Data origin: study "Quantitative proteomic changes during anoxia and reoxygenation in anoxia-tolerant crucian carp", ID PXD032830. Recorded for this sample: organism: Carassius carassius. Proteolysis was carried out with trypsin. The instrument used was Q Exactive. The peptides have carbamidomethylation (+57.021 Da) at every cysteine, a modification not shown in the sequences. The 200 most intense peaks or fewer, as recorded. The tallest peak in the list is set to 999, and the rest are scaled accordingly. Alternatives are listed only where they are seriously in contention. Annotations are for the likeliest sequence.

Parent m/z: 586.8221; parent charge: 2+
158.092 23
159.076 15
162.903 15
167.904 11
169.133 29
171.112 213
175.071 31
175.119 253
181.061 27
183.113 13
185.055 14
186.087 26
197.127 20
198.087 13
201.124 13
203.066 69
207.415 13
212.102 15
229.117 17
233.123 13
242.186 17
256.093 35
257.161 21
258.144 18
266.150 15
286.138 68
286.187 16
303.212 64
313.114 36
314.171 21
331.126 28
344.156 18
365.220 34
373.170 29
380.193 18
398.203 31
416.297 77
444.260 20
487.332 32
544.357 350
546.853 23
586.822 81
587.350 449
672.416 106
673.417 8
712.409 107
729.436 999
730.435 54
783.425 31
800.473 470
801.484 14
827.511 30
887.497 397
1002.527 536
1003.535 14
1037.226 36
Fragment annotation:
m/z 175.119: y1
m/z 303.212: y2
m/z 416.297: y3
m/z 487.332: y4
m/z 544.357: y5
m/z 672.416: y6
m/z 729.436: y7
m/z 365.220: y7²⁺
m/z 800.473: y8
m/z 887.497: y9
m/z 444.260: y9²⁺
m/z 1002.527: y10
m/z 171.112: b2
m/z 286.138: b3
m/z 373.170: b4
m/z 158.092: y1-NH3
m/z 286.187: y2-NH3
m/z 712.409: y7-NH3
m/z 258.144: a3
m/z 586.822: precursor²⁺
m/z 159.076: internal SA
m/z 175.071: internal DS-CO
m/z 185.055: internal DS-H2O
m/z 186.087: internal GQ
m/z 201.124: internal LD-CO
m/z 203.066: internal DS
m/z 229.117: internal LD
m/z 242.186: internal LK
m/z 331.126: internal DSAG
m/z 344.156: internal SAGQ
m/z 673.417: y6 iso1
m/z 730.435: y7 iso1
m/z 1003.535: y10 iso1
Sequences that fit:
* GLDSAGQGALKR: very strong, 99%
PTMs: none
Elemental formula: C48H85N17O17
Theoretical neutral mass: 1171.6309 Da
Error: -1.1 ppm
Matched intensity: 82%
Bond coverage: 10 of 11
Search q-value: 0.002
Measured neutral mass: 1171.630 Da
Residues the ladder does not order: G1-L2